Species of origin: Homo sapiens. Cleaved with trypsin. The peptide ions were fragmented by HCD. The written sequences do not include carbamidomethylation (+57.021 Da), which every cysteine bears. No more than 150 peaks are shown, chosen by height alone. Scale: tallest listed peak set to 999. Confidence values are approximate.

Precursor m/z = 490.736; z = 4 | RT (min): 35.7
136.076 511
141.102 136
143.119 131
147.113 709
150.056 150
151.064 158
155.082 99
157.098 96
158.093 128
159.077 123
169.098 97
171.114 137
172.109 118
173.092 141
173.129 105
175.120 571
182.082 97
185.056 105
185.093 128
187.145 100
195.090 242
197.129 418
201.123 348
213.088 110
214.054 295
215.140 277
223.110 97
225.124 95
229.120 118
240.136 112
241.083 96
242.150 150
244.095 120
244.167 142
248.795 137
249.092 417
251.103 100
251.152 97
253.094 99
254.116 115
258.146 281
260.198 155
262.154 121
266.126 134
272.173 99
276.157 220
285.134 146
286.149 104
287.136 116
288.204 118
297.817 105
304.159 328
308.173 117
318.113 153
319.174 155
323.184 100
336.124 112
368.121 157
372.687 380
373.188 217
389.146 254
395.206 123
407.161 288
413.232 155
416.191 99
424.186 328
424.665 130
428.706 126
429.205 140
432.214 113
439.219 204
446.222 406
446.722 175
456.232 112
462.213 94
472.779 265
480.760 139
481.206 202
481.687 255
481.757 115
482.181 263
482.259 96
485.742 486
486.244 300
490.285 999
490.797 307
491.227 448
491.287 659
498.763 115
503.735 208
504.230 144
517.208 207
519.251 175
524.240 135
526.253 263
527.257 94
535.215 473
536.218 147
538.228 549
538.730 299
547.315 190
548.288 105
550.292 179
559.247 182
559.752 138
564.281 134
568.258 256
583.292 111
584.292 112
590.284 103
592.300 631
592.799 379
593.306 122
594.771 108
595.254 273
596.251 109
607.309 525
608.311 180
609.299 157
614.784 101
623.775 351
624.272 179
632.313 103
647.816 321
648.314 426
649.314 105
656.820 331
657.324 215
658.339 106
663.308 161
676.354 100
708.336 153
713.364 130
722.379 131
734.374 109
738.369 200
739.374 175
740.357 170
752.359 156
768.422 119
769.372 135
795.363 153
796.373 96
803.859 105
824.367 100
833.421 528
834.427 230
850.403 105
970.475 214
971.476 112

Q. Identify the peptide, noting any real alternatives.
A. TM(ox)SAQIEGGVHGLHSYEK
Confidence: almost certain

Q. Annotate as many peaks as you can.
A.
* 147.113 = y1
* 592.300 = y11++
* 833.421 = y7
* 136.076 = imm. Y
* 485.742 = y8++
* 535.215 = b5
* 648.314 = y12-H2O++ isotope
* 249.092 = b2
* 592.799 = y11++ isotope
* 656.820 = y12++
* 647.816 = y12-H2O++
* 486.244 = y8++ isotope
* 407.161 = b4
* 258.146 = y2-H2O
* 526.253 = y4
* 389.146 = b4-H2O
* 834.427 = y7 isotope
* 276.157 = y2
* 657.324 = y12++ isotope
* 970.475 = y8
* 517.208 = b5-H2O
* 439.219 = y3
* 663.308 = y5
* 752.359 = b15-H2O++
* 318.113 = b3-H2O
* 536.218 = b5 isotope
* 713.364 = y13++
* 185.093 = b2-CH4SO
* 395.206 = y11+++
* 593.306 = y11++ 2nd isotope
* 244.095 = int. EGG
* 308.173 = int. HGL
* 287.136 = int. SAQ
* 336.124 = b3
* 971.476 = y8 isotope
* 583.292 = y11-H2O++
* 527.257 = y4 isotope

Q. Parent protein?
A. Inosine-5'-monophosphate dehydrogenase 1 (IMPDH1, P20839), residues 494 to 511.

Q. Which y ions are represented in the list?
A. y1, y2, y3, y4, y5, y7, y8, y11, y12 and y13.

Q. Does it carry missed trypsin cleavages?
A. None present.